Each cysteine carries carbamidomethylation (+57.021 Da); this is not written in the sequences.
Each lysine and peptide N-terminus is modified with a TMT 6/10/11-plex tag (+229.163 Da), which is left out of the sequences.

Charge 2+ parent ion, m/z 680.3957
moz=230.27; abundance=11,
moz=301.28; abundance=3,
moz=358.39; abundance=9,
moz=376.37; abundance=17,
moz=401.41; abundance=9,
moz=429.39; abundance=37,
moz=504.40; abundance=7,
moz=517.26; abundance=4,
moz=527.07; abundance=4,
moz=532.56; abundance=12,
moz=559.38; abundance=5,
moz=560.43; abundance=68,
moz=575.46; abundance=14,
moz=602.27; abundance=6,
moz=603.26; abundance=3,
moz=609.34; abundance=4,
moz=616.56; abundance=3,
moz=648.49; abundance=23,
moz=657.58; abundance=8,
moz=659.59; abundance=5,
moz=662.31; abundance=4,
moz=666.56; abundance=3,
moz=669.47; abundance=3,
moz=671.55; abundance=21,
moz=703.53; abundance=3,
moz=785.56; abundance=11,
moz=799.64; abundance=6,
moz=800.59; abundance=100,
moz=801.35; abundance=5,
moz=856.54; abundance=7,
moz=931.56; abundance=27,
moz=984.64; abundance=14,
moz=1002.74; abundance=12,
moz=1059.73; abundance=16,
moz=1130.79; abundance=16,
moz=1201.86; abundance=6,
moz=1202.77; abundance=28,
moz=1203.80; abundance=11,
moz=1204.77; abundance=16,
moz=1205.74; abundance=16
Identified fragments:
y5+: 800.59
b4+: 560.43
b3+: 429.39
y6+: 931.56
parent-H2O++: 671.55
y1+: 376.37
y8+: 1059.73
y3+: 575.46
b8+: 984.64
y7+: 1002.74
b6+: 785.56
a3+: 401.41
b2+: 358.39
b5+: 657.58
b7+: 856.54
y2+: 504.40
b1+: 301.28
y4+: 703.53
Assignment: AGAMPQAQK, 99%
Modified residues: only the fixed ones; Elemental formula: C53[13C]8H104N14[15N]2O16S; Theoretical neutral mass: 1358.7746 Da; Error: +1.7 ppm; Precursor neutral mass: 1358.777 Da; Residues the ladder does not order: none

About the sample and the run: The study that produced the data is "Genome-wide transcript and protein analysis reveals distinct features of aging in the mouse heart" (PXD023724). Origin (species): Mus musculus. Experimental condition: strain: Diversity Outbred; material: heart; mixed in run: 10 mice of ages 6, 12 and 18 months, both sexes. Cleavage enzyme: trypsin. Data were collected with CID fragmentation on Orbitrap Fusion. Fragment masses are of low resolution, good to about 0.5 m/z.